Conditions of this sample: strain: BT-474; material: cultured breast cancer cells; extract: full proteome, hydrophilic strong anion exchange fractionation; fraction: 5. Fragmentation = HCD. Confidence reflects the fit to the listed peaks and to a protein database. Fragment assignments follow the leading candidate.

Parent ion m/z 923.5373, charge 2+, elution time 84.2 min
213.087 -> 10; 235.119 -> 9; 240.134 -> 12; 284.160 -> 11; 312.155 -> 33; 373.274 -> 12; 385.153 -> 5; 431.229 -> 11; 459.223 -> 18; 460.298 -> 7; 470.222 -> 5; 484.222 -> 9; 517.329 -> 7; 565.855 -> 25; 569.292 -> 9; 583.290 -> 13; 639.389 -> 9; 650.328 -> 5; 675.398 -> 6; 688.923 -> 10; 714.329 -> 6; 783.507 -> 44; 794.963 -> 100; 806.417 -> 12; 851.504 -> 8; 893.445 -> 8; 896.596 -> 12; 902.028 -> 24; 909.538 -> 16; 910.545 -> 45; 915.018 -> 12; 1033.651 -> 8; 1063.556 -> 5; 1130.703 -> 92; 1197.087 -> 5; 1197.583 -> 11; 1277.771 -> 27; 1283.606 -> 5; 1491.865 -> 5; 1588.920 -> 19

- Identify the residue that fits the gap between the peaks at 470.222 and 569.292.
  Gap: 99.070 | Match: valine (V) | Residue mass: 99.068

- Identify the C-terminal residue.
  Arginine, R.

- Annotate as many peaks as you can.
  y14++ (794.963), y10 (1130.703), y7 (783.507), int PDV (312.155), y11 (1277.771), y10++ (565.855), y14 (1588.920), int PDVF (459.223), precursor-NH3++ (915.018), y8 (896.596), b2-H2O (240.134), int PD (213.087), y12++ (688.923), int PH (235.119), y11++ (639.389), b5 (569.292), y9 (1033.651), y15++ (851.504), y9++ (517.329), b4 (470.222), y13 (1491.865), b9 (1063.556)

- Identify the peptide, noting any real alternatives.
  1) (carb)-TIPDVFPHLPLIAITR, good